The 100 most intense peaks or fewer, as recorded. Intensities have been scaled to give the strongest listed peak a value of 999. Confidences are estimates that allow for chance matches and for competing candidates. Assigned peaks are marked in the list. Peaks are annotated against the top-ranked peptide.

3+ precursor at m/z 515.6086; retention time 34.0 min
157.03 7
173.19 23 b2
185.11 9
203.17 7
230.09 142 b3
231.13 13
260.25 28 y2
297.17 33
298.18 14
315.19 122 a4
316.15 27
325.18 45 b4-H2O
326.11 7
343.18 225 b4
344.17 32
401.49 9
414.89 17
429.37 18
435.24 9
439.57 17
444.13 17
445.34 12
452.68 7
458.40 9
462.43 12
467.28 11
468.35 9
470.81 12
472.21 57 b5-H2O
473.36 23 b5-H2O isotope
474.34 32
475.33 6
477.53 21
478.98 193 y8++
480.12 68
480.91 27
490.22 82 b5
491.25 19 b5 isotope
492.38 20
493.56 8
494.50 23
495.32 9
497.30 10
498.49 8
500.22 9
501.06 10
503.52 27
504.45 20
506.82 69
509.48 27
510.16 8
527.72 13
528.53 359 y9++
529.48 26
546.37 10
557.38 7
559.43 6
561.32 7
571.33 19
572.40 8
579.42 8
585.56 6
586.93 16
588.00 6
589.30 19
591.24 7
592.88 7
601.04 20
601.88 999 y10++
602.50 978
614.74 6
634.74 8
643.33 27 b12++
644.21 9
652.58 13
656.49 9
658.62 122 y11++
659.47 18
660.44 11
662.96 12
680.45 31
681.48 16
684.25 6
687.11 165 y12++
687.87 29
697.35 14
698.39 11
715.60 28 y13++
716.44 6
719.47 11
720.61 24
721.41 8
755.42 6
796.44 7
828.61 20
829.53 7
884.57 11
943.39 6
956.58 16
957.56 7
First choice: DGGLFVPSFIHDIK
Confidence in the match: near certain
PTMs: none; Chemical formula: C73H109N17O20; Precursor error: +0.3 ppm; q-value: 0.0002; Observed mass: 1543.804 Da; Order not shown by the fragments: P7-D12, I13-K14

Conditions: Organism of origin: Eubacterium limosum. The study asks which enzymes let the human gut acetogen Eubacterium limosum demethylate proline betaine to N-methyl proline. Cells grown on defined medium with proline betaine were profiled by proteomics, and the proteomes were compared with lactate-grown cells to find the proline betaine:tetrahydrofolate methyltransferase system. Recorded for this sample: strain: ATCC 8486; material: cells; medium: defined medium with 50 mM proline betaine; treatment: growth substrate proline betaine. Protease for the digest: trypsin. Acquisition instrument: Orbitrap Fusion. MS2 resolution: low (0.5 m/z tolerance).